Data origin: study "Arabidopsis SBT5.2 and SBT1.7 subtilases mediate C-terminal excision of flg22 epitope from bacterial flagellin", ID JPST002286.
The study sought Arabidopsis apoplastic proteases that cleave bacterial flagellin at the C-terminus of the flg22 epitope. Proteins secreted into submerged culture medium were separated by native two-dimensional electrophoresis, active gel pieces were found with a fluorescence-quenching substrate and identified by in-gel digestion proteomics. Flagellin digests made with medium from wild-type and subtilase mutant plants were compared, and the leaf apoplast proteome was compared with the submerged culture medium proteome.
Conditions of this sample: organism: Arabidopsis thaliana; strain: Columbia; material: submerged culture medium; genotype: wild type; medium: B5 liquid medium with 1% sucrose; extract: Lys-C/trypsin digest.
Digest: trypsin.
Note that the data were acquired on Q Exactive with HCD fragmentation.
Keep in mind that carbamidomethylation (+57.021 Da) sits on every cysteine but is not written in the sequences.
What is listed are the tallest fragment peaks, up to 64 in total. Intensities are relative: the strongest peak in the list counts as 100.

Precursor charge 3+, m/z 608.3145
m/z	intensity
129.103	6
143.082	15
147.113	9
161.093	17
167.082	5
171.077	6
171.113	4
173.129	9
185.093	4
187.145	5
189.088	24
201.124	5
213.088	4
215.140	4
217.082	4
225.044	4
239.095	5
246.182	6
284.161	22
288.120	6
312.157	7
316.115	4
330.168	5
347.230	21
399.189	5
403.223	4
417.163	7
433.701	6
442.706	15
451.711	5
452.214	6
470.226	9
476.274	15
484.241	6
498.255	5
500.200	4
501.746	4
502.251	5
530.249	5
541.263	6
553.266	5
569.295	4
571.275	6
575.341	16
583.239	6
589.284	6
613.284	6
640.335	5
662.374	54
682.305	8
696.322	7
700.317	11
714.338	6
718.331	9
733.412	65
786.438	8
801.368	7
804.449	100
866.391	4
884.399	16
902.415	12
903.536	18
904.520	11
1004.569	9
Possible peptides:
1. STLTDAETTVAASVETVK, near certain, 99%
Formula: C76H131N19O32
Calculated monoisotopic mass: 1821.9208 Da
Matched intensity: 72%
Bond coverage: 13 of 17
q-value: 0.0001
Residues whose order the peaks leave open: S1-T2, L3-T4, D5-A6, T9-V10
Peak identities:
- 147.11: y1
- 246.18: y2
- 347.23: y3
- 476.27: y4
- 575.34: y5
- 662.37: y6
- 733.41: y7
- 804.45: y8
- 1004.57: y10
- 189.09: b2
- 403.22: b4
- 589.28: b6
- 718.33: b7
- 129.10: y1-H2O
- 786.44: y8-H2O
- 171.08: b2-H2O
- 284.16: b3-H2O
- 571.28: b6-H2O
- 700.32: b7-H2O
- 801.37: b8-H2O
- 902.42: b9-H2O
- 161.09: a2
- 143.08: internal AA
- 171.11: internal VA
- 173.13: internal TV-CO
- 187.15: internal TL-CO
- 201.12: internal TV
- 215.14: internal TL
- 217.08: internal TD
- 288.12: internal TDA
- 312.16: internal LTD-H2O
- 316.12: internal DAE
- 330.17: internal LTD
- 417.16: internal TDAE